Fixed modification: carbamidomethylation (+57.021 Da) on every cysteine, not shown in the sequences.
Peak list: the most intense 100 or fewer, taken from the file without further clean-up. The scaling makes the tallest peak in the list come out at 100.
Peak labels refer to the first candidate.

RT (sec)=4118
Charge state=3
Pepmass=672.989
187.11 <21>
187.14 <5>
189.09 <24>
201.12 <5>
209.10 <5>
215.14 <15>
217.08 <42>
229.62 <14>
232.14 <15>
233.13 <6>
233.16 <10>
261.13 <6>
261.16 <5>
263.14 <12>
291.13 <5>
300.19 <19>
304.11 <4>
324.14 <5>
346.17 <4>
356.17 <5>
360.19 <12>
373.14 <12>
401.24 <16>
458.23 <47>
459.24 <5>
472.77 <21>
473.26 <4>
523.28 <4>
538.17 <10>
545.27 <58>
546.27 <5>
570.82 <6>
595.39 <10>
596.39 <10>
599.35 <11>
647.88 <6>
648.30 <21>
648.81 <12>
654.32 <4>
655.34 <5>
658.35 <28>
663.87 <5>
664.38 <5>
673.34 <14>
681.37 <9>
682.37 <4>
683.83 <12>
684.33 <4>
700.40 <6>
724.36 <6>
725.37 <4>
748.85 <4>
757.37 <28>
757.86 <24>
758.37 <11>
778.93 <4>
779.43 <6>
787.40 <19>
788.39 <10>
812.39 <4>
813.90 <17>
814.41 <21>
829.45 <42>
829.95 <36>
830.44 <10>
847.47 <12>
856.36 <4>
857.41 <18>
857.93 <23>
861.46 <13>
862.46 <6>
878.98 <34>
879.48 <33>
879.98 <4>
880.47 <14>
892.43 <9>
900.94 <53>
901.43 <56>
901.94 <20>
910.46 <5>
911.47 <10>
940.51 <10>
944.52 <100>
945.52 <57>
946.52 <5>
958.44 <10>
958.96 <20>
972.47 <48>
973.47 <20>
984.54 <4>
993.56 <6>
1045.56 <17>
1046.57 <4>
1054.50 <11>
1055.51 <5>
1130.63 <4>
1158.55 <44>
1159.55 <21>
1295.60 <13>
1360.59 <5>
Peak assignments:
* 545.27 = y5
* 901.43 = y16 2+ 13C
* 900.94 = y16 2+
* 972.47 = y9
* 458.23 = y4
* 1158.55 = y10
* 217.08 = b2
* 757.37 = y13 2+
* 658.35 = y6
* 189.09 = a2
* 814.41 = y14 2+ 13C
* 648.30 = y11 2+
* 1159.55 = y10 13C
* 901.94 = y16 2+ 13C2
* 973.47 = y9 13C
* 787.40 = y7
* 857.41 = y15 2+
* 813.90 = y14 2+
* 232.14 = y2
* 229.62 = y4 2+
* 1295.60 = y11
* 683.83 = y12 2+
* 373.14 = b4-H2O
* 958.44 = y17 2+
* 788.39 = y7 13C
* 892.43 = y16-NH3 2+
* 324.14 = int. HW
* 546.27 = y5 13C
* 459.24 = y4 13C
* 356.17 = int. FAH
* 209.10 = int. AH
* 201.12 = int. SL
* 748.85 = y13-NH3 2+
* 684.33 = y12 2+ 13C
* 304.11 = b3
Match: TDSSLFAHWGQELSPEGR
Certainty: 99%
Mods: none
Elemental formula: C88H129N25O30
Observed mass: 2015.945 Da
Residues whose order the peaks leave open: G10-Q11, P15-E16, G17-R18

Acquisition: Biological source: Homo sapiens. Sample conditions: material: exosomes (extracellular vesicles) from AML blasts; clinical group: acute myeloid leukemia; method: LC-MS/MS, Q Exactive. Ions fragmented via HCD.